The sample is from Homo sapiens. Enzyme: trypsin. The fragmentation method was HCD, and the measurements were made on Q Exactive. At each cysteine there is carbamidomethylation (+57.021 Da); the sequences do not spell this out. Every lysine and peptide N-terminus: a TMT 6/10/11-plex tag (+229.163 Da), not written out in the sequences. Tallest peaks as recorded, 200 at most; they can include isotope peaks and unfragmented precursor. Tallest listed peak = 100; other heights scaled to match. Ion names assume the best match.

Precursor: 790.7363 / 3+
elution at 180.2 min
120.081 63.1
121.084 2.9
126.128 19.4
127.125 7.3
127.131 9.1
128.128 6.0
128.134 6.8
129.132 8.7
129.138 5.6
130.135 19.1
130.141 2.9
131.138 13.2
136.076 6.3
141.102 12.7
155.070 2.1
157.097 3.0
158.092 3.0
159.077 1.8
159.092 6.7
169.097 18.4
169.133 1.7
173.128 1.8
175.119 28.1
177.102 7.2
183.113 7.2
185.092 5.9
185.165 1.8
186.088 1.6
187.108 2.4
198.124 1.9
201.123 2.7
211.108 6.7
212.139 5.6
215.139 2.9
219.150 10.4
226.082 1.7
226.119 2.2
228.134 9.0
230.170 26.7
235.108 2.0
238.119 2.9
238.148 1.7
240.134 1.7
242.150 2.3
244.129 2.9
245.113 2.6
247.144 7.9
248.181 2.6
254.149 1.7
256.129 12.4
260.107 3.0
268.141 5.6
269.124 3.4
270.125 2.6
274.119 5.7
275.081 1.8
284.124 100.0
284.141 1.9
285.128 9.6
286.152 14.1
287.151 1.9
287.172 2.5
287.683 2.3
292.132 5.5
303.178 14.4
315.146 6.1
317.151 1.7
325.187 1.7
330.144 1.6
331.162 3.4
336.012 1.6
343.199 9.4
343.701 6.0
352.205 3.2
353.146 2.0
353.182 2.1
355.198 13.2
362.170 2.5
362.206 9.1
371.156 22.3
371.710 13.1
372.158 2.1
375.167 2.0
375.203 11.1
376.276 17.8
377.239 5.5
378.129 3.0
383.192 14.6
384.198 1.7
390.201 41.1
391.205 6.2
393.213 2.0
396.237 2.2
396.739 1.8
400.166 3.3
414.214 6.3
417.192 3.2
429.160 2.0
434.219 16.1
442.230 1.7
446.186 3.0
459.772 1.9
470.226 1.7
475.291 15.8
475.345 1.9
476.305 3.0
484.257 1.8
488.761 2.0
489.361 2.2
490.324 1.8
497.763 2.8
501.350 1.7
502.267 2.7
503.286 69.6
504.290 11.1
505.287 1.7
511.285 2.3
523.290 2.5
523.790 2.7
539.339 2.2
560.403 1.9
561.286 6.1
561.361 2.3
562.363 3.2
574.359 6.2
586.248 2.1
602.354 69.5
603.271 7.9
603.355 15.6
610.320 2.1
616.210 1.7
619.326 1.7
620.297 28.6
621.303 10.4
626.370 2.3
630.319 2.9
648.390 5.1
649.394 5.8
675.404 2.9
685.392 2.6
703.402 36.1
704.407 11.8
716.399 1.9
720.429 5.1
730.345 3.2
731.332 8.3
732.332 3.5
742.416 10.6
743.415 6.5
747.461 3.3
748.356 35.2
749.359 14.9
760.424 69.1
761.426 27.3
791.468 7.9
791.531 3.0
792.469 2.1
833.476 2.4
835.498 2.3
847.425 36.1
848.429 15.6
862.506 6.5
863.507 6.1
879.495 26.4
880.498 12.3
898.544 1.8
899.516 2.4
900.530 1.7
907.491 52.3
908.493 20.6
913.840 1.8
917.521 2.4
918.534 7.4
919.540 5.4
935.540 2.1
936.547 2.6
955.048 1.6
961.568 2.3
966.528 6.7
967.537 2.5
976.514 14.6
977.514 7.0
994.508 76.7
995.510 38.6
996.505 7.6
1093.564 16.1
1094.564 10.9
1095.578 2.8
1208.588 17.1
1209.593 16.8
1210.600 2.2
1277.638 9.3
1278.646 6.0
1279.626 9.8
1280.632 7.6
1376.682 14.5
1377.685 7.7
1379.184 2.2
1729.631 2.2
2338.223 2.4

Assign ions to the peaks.
F immonium at 120.081; F immonium M+1 at 121.084; reporter ion at 126.128; reporter ion at 127.125; reporter ion at 127.131; reporter ion at 128.128; reporter ion at 128.134; reporter ion at 129.132; reporter ion at 129.138; reporter ion at 130.135; reporter ion at 130.141; reporter ion at 131.138; PA-CO internal at 141.102; SP-CO internal at 157.097; y1-NH3 at 158.092; TG internal at 159.077; W immonium at 159.092; PA internal at 169.097; VT-CO internal at 173.128; y1 at 175.119; VT-H2O internal at 183.113; SP internal at 185.092; VT internal at 201.123; VF-CO internal at 219.150; VQ internal at 228.134; intact tag at 230.170; FS internal at 235.108; SPA-H2O internal at 238.119; VF internal at 247.144; SPA internal at 256.129; MQ internal at 260.107; GFS-H2O internal at 274.119; PAD internal at 284.124; PAD internal M+1 at 285.128; y2-NH3 at 286.152; QW-CO internal at 287.151; GFS internal at 292.132; y2 at 303.178; QW internal at 315.146; DVF internal at 362.170; a1 at 362.206; SPAD internal at 371.156; SPAD internal M+1 at 372.158; FVQ internal at 375.203; PADV internal at 383.192; PADV internal M+1 at 384.198; b1 at 390.201; b1 M+1 at 391.205; VQW internal at 414.214; y3-NH3 at 417.192; y3 at 434.219; QWM internal at 446.186; a2 at 475.291; b2 at 503.286; b2 M+1 at 504.290; FVQW internal at 561.286; a3 at 574.359; b3 at 602.354; y4-NH3 at 603.271; b3 M+1 at 603.355; y4 at 620.297; y4 M+1 at 621.303; a4 at 675.404; b4-H2O at 685.392; b4 at 703.402; b4 M+1 at 704.407; y5-NH3 at 731.332; y5-NH3 M+1 at 732.332; b5-H2O at 742.416; b5-H2O M+1 at 743.415; y5 at 748.356; y5 M+1 at 749.359; b5 at 760.424; b5 M+1 at 761.426; y6 at 847.425; y6 M+1 at 848.429; a6 at 879.495; a6 M+1 at 880.498; b6 at 907.491; b6 M+1 at 908.493; b7-H2O at 976.514; b7-H2O M+1 at 977.514; y8 at 1093.564; y8 M+1 at 1094.564; y9 at 1208.588; y9 M+1 at 1209.593; y9 M+2 at 1210.600; b10 at 1277.638; b10 M+1 at 1278.646; y10 at 1279.626; y10 M+1 at 1280.632

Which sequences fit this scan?
* CLVTGFSPADVFVQWMQR: 99%